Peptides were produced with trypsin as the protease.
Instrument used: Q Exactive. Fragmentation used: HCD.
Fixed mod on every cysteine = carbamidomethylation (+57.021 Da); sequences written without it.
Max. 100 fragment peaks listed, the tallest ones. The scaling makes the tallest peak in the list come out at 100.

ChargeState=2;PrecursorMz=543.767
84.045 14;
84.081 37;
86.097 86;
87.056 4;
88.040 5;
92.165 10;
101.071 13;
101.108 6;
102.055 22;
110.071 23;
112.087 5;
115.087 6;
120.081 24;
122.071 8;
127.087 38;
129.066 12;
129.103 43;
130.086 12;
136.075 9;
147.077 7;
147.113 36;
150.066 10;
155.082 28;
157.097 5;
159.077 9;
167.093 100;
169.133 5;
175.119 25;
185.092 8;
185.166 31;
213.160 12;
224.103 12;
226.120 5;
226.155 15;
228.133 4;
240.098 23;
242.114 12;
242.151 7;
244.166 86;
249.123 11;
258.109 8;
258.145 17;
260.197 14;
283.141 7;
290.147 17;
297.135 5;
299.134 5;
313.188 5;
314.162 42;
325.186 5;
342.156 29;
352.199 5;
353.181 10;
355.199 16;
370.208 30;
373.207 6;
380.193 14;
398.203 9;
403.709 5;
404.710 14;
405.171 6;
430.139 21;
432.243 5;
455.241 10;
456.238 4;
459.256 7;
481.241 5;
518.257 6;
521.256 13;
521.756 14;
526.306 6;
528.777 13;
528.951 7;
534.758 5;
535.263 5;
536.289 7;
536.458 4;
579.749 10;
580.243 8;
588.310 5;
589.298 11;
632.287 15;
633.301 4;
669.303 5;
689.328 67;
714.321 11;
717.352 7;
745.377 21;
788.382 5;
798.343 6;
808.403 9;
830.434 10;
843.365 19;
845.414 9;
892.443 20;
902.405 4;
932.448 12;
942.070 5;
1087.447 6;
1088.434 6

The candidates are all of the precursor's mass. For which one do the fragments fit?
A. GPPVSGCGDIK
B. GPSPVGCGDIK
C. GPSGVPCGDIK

The answer is C. A count of matched b and y ions gives 5 for A, 7 for B and 11 for C.

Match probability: 0.99
Assigned peaks: 147.113 -> y1; 260.197 -> y2; 432.243 -> y4; 689.328 -> y6; 788.382 -> y7; 845.414 -> y8; 932.448 -> y9; 155.082 -> b2; 242.114 -> b3; 299.134 -> b4; 398.203 -> b5; 129.103 -> y1-H2O; 130.086 -> y1-NH3; 224.103 -> b3-H2O; 380.193 -> b5-H2O; 127.087 -> a2; 370.208 -> a5; 534.758 -> precursor-H2O++; 430.139 -> int. PCGD; 84.081 -> Imm-K-NH3; 86.097 -> Imm-L/I; 88.040 -> Imm-D; 101.108 -> Imm-K; 535.263 -> precursor-H2O++ M+1